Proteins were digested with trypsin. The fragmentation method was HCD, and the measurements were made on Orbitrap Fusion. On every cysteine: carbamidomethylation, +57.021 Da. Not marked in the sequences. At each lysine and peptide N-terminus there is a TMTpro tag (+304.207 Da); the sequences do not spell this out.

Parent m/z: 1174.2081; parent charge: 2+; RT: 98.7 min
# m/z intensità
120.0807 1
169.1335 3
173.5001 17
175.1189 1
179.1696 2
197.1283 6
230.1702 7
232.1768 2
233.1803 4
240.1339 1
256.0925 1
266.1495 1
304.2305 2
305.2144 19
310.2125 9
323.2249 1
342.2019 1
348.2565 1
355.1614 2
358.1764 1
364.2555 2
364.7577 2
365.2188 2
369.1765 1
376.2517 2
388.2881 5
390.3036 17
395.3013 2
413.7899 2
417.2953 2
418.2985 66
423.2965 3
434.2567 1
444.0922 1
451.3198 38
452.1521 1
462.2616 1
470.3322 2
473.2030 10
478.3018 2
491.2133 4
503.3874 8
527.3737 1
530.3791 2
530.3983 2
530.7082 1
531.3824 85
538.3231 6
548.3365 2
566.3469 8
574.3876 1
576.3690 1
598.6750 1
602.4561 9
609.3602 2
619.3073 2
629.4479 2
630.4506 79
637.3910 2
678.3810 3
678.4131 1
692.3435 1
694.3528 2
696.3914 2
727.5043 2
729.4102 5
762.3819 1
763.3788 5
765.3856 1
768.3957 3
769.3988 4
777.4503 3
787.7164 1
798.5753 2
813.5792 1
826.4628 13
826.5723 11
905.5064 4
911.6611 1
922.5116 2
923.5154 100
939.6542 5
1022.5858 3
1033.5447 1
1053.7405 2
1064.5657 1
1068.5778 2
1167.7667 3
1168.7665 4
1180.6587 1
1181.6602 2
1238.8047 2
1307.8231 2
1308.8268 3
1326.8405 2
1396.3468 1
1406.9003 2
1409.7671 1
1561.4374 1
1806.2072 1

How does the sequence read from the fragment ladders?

In neutral form, the 2+ precursor at m/z 1174.2081 has a mass of 2346.402 Da.

Reading from the C-terminal end, the y series starts at water plus a proton (19.018):
y1 451.3198: +432.3020 = K(+304.21)
y2 566.3469: +115.0271 = D
y3 729.4102: +163.0633 = Y
y4 826.4628: +97.0526 = P
y5 923.5154: +97.0526 = P
y6 1022.5858: +99.0704 = V
y8 1180.6587: +158.0729 = a mass that would fit A + S, or G + T
Step from the last y ion to MH+: 1166.75 = a gap, left open

b ladder, starting at 1.007 for a proton, read from the N-terminus:
b1 418.2985: +417.2912 = L/I with the terminal +304.21
b2 531.3824: +113.0839 = L/I
b3 630.4506: +99.0682 = V
b4 727.5043: +97.0537 = P
b5 826.5723: +99.0680 = V
b6 939.6542: +113.0819 = L/I
b8 1167.7667: +228.1125 = a mass that would fit D + L/I, or E + V, or M + P
b9 1238.8047: +71.0380 = A

From b 1238.8047, y 1022.5858 and the neutral mass: 87.03 = S

The steps fix LLVPVL[gap 228.1125]ASVPPYDK, where a mass stands for residues that they leave open. Each L may be isoleucine.

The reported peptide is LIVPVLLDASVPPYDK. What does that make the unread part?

LD accounts for the 228.1125 gap (calc. 228.111).
The peptide's calculated mass is 2346.406 Da.

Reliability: near certain, 99%
Fragment matches:
ion	m/z
y5	923.5154
b2	531.3824
b3	630.4506
b1	418.2985
y1	451.3198
cleaved tag	305.2144
a1	390.3036
y4	826.4628
b5	826.5723
PPYD internal	473.2030
a3	602.4561
IVP internal	310.2125
a2	503.3874
y2	566.3469
PVLLD internal	538.3231
VP internal	197.1283
b6	939.6542
y3	729.4102
b8+i	1168.7665
y5-H2O	905.5064
PVLL internal	423.2965
VP-CO internal	169.1335
b8	1167.7667
b10-H2O+i	1308.8268
y6	1022.5858
PVLLDA internal	609.3602
b9	1238.8047
a5	798.5753
b4	727.5043
b10-H2O	1307.8231
b11-H2O	1406.9003
y8+i	1181.6602
y2-H2O	548.3365
LLD internal	342.2019
a6	911.6611
y8	1180.6587
PPY internal	358.1764